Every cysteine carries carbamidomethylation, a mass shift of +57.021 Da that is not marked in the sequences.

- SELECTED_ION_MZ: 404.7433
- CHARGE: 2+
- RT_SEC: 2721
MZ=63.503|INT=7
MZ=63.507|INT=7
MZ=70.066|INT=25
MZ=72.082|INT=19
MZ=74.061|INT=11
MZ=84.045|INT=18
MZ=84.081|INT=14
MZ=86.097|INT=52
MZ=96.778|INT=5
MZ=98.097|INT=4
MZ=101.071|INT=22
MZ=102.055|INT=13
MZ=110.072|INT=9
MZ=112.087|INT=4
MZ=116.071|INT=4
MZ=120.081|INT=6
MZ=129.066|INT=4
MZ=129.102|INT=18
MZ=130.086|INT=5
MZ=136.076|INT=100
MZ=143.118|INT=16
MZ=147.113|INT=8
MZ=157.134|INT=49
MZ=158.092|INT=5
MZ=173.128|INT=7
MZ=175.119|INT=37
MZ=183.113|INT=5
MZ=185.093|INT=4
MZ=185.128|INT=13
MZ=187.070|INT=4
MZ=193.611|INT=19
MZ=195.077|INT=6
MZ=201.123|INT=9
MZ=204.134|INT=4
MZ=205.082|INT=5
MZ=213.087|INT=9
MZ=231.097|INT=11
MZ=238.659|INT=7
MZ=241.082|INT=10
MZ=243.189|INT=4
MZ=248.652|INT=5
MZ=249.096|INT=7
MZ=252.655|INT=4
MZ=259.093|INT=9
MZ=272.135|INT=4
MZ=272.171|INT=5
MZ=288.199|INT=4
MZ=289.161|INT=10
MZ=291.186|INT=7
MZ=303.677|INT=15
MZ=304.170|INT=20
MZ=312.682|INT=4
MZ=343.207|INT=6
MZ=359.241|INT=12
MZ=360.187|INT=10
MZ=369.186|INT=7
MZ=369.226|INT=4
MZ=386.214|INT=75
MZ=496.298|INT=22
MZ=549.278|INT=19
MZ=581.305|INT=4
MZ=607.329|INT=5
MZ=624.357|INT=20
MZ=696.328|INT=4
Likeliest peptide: AIQHALR (prob. 0.98)
Modified residues: none | Formula: C35H61N13O9 | Monoisotopic mass: 807.4715 Da | Share of listed intensity explained: 35% | Order not shown by the fragments: none
What each peak is:
immonium Q-NH3: 84.045
immonium L/I: 86.097
immonium Q: 101.071
immonium H: 110.072
immonium R-NH3: 112.087
a2: 157.134
y1-NH3: 158.092
y1: 175.119
b2: 185.128
y4 2+: 248.652
y2: 288.199
y5-NH3 2+: 304.170
y5 2+: 312.682
y3: 359.241
y6 2+: 369.226
y4: 496.298
y5-NH3: 607.329
y5: 624.357

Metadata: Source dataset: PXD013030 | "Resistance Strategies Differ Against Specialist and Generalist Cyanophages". Conditions of this sample: organism: Synechococcus; treatment: cyanophage infection. The protease here was trypsin. Acquisition: HCD on Q Exactive.